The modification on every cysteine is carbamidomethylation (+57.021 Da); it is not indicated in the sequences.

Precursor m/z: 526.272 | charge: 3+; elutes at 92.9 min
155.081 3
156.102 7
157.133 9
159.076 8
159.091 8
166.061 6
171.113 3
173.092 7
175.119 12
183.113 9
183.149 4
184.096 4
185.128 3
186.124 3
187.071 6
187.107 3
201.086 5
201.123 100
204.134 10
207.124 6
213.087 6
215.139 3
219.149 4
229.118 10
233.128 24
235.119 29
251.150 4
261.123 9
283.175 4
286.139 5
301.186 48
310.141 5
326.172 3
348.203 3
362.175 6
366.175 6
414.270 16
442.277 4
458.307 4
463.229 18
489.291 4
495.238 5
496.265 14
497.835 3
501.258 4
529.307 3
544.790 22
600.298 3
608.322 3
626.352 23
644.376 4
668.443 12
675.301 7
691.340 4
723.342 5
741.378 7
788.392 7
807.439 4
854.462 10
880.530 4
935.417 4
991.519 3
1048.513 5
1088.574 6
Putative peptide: DLPYPHLDPDLPGK, probability 99%
Modified residues: none
Monoisotopic mass: 1575.7933 Da
Bonds covered: 11 of 13
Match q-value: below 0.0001
Neutral mass: 1575.794 Da
Fragment ions: 155.081 PG internal, 186.124 y2-18, 187.107 y2-17, 201.123 a2, 204.134 y2, 207.124 PH-28 internal, 213.087 DP internal, 229.118 b2, 233.128 PY-28 internal, 235.119 PH internal, 251.150 HL internal, 261.123 PY internal, 283.175 y3-18, 301.186 y3, 326.172 b3, 348.203 PHL internal, 362.175 b6(2+), 366.175 HLD internal, 414.270 y4, 463.229 PHLD internal, 495.238 PYPH internal, 496.265 y9(2+), 544.790 y10(2+), 608.322 PYPHL internal, 626.352 y6, 723.342 b6, 741.378 y7, 854.462 y8, 991.519 y9, 1048.513 b9, 1088.574 y10

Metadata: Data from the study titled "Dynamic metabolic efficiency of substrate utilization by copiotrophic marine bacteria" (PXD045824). The study's record names Alteromonas macleodii and Ruegeria pomeroyi DSS-3. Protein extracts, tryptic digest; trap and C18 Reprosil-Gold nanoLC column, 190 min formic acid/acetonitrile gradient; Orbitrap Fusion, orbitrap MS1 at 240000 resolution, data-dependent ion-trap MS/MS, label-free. The protein sample was treated with trypsin for digestion. Acquisition was done on Orbitrap Fusion.